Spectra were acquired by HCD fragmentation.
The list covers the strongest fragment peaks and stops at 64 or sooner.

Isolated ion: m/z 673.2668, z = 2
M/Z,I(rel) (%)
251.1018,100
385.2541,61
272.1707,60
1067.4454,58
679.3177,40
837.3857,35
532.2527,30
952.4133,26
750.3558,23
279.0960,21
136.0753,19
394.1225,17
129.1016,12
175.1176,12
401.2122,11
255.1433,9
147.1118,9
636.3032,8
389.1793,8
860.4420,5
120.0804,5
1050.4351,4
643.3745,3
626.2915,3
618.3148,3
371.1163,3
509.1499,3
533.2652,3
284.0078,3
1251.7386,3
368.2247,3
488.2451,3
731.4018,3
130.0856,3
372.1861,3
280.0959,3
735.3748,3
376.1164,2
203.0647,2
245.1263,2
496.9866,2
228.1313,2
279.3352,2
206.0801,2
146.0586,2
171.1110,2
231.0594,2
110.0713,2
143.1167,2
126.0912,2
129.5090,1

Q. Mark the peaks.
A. 175.12 y1+ | 272.17 y2+ | 401.21 y3+ | 532.25 y4+ | 679.32 y5+ | 750.36 y6+ | 837.39 y7+ | 952.41 y8+ | 1067.45 y9+ | 279.10 b2+ | 394.12 b3+ | 509.15 b4+ | 255.14 y2-NH3+ | 376.12 b3-H2O+ | 251.10 a2+ | 203.06 int(DS) | 231.06 int(DD) | 120.08 imm. F | 136.08 imm. Y

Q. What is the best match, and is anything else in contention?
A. DYDDSAFMEPR - 0.90

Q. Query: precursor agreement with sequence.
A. The calculated value is m/z 673.2719, and the resulting error is -7.6 ppm.

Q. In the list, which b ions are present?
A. b2, b3 and b4.